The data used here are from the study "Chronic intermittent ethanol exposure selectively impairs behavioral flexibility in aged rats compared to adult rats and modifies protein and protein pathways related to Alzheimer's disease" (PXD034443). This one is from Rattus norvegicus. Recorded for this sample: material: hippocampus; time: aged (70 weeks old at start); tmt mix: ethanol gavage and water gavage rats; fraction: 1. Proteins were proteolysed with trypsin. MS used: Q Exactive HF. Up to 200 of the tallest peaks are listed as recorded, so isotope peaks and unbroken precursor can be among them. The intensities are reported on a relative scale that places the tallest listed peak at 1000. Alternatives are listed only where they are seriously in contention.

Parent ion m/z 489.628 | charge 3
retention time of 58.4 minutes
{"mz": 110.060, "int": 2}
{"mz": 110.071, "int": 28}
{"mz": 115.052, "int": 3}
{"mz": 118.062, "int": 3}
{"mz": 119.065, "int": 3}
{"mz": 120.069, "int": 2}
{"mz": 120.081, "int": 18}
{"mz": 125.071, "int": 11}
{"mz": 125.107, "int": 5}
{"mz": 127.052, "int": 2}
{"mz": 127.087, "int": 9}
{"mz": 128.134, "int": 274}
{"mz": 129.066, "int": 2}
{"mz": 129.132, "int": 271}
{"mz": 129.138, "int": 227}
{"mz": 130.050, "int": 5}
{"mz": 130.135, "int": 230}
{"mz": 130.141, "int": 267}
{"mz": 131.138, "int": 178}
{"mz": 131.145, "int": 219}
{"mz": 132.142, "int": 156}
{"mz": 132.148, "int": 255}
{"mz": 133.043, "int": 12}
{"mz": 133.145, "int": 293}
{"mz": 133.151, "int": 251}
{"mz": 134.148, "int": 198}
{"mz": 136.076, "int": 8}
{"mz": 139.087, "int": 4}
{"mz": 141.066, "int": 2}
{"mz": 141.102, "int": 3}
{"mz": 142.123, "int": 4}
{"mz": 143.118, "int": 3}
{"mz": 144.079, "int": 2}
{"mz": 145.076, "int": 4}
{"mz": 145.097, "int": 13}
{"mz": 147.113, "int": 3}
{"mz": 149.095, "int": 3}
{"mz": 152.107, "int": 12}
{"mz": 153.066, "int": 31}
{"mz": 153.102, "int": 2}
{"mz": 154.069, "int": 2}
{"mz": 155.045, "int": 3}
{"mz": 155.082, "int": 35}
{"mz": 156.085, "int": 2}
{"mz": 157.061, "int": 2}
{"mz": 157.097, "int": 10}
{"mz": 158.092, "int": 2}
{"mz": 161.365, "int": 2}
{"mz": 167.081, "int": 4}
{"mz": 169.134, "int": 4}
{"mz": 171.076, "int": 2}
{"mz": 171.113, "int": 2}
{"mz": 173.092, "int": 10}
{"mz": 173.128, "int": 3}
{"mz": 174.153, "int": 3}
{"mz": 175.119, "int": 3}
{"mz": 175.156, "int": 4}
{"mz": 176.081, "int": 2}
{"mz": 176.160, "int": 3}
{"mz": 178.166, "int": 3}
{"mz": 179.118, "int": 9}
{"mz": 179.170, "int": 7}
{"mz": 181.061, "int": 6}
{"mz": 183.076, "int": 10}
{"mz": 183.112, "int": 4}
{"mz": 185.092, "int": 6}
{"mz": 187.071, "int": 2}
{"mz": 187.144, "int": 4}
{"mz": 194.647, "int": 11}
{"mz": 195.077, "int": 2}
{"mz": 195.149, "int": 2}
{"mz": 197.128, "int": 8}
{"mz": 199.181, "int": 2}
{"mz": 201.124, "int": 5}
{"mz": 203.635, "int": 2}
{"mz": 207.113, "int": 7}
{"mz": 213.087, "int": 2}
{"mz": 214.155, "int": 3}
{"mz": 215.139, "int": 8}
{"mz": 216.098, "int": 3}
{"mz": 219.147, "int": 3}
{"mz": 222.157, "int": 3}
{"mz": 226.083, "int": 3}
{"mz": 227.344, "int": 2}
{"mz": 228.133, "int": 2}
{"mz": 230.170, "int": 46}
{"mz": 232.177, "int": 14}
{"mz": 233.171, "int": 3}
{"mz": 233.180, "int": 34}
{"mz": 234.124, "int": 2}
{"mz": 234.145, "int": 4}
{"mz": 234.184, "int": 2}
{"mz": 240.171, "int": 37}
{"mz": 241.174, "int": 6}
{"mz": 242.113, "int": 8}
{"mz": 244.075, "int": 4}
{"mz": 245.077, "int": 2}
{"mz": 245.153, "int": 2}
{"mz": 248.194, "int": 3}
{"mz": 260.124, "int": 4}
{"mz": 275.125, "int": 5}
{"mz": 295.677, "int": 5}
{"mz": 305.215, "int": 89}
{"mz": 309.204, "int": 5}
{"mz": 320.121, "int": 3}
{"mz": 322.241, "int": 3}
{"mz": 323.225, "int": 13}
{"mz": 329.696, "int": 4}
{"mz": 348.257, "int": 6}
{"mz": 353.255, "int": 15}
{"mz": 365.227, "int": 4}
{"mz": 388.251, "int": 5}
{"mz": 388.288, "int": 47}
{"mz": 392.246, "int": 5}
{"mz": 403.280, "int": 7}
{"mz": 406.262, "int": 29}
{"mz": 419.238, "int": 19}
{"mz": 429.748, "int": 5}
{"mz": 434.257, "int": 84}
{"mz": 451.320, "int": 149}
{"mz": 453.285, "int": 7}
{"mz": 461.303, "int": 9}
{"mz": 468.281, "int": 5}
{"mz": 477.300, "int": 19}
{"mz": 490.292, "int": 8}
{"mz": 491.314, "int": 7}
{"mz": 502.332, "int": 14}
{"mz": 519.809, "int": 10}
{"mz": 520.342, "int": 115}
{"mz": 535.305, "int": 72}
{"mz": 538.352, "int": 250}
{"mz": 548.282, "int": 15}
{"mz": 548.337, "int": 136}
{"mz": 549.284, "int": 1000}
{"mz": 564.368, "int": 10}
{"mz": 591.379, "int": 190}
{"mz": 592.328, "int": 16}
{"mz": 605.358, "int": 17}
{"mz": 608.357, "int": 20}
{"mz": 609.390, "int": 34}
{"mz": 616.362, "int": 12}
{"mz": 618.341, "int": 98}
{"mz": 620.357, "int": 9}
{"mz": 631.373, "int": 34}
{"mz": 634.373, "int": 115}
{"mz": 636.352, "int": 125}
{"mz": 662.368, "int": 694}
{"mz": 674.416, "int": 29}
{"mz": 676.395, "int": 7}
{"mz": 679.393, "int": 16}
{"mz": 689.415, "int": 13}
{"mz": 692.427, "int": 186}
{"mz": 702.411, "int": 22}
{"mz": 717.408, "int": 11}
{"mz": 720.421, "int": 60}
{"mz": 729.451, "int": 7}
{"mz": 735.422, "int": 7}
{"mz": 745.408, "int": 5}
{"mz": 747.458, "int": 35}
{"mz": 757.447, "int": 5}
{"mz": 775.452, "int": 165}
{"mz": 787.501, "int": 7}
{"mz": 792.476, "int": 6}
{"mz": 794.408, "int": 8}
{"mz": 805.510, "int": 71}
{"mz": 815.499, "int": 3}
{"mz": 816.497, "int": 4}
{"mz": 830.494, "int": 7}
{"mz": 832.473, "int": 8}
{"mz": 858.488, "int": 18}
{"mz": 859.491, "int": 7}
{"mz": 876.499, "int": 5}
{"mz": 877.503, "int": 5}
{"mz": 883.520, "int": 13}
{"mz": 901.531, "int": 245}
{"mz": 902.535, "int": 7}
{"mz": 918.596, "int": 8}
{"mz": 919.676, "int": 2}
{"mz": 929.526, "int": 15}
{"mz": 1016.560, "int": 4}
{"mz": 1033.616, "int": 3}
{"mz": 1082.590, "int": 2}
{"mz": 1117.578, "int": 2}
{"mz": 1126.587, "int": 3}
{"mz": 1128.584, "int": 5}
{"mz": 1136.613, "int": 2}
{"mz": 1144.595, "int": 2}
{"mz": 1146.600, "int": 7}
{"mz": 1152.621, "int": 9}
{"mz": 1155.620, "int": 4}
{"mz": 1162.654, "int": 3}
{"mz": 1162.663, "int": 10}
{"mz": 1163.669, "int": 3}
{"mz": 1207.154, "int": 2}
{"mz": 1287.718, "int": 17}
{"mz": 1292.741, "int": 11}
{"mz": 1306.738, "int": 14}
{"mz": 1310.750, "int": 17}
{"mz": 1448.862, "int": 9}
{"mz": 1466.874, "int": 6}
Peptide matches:
- (tmtpro)-EDLLT(-h2o)ASK(tmtpro) [0.65]
- (tmtpro)-EDLLTAS(-h2o)K(tmtpro) [0.25]
Positional isomers that this scan does not fully resolve.
Protein's organism: Rattus norvegicus
Peak labels under the best match: {"127.09": "int(T(-h2o)A-CO)", "128.13": "tag reporter", "129.13": "tag reporter", "129.14": "tag reporter", "130.14": "tag reporter", "130.14": "tag reporter", "131.14": "tag reporter", "131.15": "tag reporter", "132.14": "tag reporter", "132.15": "tag reporter", "133.15": "tag reporter", "133.15": "tag reporter", "134.15": "tag reporter", "155.08": "int(T(-h2o)A)", "156.09": "int(T(-h2o)A) M+1", "169.13": "int(LT(-h2o)-CO)", "179.12": "int(LT(-h2o)-H2O)", "197.13": "int(LT(-h2o))", "242.11": "int(T(-h2o)AS)", "305.22": "tag ion", "406.26": "a1", "434.26": "b1", "451.32": "y1", "520.34": "y2-H2O", "538.35": "y2", "549.28": "b2", "591.38": "y3-H2O", "609.39": "y3", "634.37": "a3", "662.37": "b3", "674.42": "y4-H2O", "692.43": "y4", "747.46": "a4", "757.45": "b4-H2O", "775.45": "b4", "787.50": "y5-H2O", "805.51": "y5", "830.49": "a5", "858.49": "b5", "859.49": "b5 M+1", "901.53": "a6", "902.54": "a6 M+1", "918.60": "y6", "929.53": "b6", "1016.56": "b7", "1033.62": "y7", "1466.87": "prec"}